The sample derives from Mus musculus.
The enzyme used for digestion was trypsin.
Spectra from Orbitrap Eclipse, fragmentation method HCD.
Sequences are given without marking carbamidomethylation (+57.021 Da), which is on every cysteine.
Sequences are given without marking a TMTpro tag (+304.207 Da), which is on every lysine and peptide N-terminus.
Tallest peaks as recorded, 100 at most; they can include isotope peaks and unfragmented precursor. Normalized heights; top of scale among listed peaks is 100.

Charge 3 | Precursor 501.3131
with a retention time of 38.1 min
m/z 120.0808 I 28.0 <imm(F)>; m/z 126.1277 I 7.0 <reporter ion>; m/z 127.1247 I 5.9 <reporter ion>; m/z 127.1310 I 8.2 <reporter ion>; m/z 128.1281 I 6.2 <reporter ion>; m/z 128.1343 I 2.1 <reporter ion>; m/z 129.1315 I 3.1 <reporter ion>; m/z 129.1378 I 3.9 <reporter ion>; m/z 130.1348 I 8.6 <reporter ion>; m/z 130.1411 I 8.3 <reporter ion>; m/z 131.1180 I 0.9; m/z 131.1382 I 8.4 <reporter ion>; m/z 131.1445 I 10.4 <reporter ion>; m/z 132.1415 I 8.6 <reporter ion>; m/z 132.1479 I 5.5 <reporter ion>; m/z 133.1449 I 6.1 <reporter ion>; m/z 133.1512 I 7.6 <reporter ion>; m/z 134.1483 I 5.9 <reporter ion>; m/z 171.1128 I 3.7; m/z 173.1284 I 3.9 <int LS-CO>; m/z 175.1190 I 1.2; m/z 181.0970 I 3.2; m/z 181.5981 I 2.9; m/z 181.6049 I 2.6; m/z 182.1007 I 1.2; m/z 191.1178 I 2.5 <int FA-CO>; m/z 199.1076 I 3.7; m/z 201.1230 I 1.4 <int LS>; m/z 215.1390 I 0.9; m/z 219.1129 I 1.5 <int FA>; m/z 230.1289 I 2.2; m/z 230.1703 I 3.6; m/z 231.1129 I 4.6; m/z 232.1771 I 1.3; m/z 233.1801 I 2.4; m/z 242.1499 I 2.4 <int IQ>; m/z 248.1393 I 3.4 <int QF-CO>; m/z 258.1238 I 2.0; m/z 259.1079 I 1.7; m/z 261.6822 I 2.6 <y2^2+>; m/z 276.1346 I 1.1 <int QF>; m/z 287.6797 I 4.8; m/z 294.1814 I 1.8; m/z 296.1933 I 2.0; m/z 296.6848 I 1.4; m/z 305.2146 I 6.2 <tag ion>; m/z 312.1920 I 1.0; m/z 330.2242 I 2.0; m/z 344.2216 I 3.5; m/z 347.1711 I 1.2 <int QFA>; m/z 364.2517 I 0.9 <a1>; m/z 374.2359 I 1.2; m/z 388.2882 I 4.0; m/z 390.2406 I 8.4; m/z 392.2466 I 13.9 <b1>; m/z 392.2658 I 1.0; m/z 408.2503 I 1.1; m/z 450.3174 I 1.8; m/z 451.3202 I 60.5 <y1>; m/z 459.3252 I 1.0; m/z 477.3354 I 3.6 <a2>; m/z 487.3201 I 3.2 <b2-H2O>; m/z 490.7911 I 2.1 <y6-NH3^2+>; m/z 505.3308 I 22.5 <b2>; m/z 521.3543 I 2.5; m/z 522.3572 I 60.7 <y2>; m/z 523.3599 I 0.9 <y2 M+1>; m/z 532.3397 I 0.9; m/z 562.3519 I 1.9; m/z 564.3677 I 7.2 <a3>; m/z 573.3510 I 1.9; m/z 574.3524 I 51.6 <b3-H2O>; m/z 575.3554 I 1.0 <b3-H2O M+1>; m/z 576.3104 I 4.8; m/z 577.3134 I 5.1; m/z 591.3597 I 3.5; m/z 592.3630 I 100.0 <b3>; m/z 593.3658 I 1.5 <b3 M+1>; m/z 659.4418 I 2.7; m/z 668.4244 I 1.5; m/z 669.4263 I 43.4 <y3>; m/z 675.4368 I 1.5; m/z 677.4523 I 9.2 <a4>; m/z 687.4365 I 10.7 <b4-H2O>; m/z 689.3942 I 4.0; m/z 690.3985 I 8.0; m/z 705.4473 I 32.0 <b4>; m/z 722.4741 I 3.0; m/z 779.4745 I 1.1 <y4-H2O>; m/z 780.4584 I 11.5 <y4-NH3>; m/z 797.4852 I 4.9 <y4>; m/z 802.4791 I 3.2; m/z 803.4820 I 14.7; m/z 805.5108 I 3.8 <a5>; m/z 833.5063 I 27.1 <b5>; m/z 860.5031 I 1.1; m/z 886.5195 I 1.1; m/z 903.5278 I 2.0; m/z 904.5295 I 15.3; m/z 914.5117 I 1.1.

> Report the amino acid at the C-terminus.
K (lysine).

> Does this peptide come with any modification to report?
No modification to report.

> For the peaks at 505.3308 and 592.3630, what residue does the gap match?
The spacing of 87.0322 matches serine (S), whose residue mass is 87.0320.

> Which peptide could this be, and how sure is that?
SLSIQFAK (high, 99%)

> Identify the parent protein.
F-actin-uncapping protein LRRC16A (Carmil1, Q6EDY6), residues 295 to 302.